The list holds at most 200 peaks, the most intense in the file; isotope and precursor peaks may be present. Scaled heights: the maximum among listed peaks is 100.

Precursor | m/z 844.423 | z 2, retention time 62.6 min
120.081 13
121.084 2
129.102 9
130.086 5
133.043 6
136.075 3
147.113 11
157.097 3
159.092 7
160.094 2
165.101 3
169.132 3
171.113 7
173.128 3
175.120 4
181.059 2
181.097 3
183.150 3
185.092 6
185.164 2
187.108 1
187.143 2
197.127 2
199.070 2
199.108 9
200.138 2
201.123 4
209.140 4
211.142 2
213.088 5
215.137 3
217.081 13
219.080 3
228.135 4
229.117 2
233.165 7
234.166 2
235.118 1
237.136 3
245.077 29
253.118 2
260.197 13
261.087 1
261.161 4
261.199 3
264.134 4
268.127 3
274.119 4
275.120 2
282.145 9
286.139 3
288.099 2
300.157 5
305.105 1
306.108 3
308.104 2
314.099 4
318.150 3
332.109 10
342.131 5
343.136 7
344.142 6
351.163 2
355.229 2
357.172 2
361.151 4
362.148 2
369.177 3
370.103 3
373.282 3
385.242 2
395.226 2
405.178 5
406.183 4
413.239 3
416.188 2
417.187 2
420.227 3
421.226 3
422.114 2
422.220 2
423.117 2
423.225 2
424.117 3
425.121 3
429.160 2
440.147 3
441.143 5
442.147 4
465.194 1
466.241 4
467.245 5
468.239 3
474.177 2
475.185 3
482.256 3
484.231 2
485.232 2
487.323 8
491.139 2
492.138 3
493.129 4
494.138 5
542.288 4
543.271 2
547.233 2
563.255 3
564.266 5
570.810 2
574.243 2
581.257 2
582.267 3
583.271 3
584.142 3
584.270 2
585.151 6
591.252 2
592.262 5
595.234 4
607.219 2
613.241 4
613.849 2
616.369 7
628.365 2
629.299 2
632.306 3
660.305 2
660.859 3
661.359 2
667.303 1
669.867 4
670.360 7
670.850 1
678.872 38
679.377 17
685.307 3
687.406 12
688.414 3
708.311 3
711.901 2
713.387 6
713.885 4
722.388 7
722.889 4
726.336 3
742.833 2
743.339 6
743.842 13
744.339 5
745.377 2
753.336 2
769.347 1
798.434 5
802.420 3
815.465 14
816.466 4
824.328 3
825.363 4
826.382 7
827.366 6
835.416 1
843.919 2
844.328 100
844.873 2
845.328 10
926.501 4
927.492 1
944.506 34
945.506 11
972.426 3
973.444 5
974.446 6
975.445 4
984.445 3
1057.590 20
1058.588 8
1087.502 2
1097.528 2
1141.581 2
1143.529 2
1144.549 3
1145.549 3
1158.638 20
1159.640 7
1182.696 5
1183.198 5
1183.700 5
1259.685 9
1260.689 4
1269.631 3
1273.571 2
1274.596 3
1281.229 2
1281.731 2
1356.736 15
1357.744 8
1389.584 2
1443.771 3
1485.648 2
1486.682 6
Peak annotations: 129.102 y1-H2O; 130.086 y1-NH3; 147.113 y1; 157.097 internal SP-CO; 171.113 internal PT-CO; 181.097 internal PT-H2O; 185.092 internal SP; 187.143 internal TL-CO; 197.127 internal TL-H2O; 199.108 internal PT; 200.138 internal NL-CO; 215.137 internal TL; 217.081 a2; 228.135 internal NL; 245.077 b2; 260.197 y2; 261.199 y2 13C; 268.127 internal SPT-H2O; 282.145 internal PTT-H2O; 286.139 internal SPT; 300.157 internal PTT; 314.099 b3-H2O; 332.109 b3; 373.282 y3; 413.239 internal PTTL; 429.160 b4; 487.323 y4; 613.241 b6-H2O; 616.369 y5; 669.867 y12-H2O^2+; 670.360 y12-NH3^2+; 678.872 y12^2+; 679.377 y12^2+ 13C; 687.406 y6; 688.414 y6 13C; 713.387 y13-H2O^2+; 713.885 y13-H2O^2+ 13C; 722.388 y13^2+; 722.889 y13^2+ 13C; 726.336 b7-H2O; 798.434 y7-NH3; 815.465 y7; 816.466 y7 13C; 835.416 p-H2O^2+; 926.501 y8-H2O; 944.506 y8; 945.506 y8 13C; 1057.590 y9; 1058.588 y9 13C; 1158.638 y10; 1159.640 y10 13C; 1259.685 y11; 1260.689 y11 13C; 1356.736 y12; 1357.744 y12 13C; 1443.771 y13
Peptide matches:
1. DESPTTLEQAENLLK (99%)
Modifications: none
Calculated monoisotopic mass: 1686.8312 Da
Bonds covered: 13 of 14
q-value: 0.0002
Source protein: Spectrin beta chain (PSYICH_LOCUS1264, A0A9P0CIG6)
Protein positions: 1194-1208
Protein's organism: Psylliodes chrysocephalus
Observed mass: 1686.831 Da
Residues whose order the peaks leave open: D1-E2

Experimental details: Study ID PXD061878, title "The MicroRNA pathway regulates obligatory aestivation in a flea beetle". Organism of origin: Psylliodes chrysocephalus. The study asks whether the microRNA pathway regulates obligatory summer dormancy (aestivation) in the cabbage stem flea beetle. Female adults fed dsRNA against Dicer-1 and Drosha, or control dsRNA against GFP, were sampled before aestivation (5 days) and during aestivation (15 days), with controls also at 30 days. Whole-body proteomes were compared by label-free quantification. Conditions of this sample: material: whole body, adult females (pool of 4). The peptides result from digestion with trypsin. Note that the data were acquired on Q Exactive with HCD fragmentation.